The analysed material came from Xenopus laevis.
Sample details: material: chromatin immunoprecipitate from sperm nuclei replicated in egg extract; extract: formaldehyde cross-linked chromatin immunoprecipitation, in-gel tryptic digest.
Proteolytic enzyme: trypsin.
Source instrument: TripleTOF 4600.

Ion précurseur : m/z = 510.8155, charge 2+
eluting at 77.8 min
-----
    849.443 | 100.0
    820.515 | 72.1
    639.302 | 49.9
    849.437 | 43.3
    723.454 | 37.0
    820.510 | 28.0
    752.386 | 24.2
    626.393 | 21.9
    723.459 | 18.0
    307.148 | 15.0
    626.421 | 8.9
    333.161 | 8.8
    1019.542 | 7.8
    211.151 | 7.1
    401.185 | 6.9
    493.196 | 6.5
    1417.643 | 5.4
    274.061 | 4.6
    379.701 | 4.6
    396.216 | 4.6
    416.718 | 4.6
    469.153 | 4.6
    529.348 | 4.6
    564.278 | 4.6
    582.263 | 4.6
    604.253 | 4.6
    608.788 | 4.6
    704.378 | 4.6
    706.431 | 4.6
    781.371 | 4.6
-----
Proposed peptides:
  SLPPPQLIR (confidence 0.99)
Mods: none | Formula: C47H81N13O12 | Calculated mass: 1019.6128 Da | Precursor mass error: +3.6 ppm | Matched intensity: 18% | Backbone bonds with an ion: 4 of 8 | Observed mass: 1019.616 Da | Order taken from the database: S1-L2, Q6-R9
What each peak is: {"y4": 529.348, "y5 +P": 626.393, "y6 +P": 723.454, "y7 +P": 820.510, "y6-NH3": 706.431}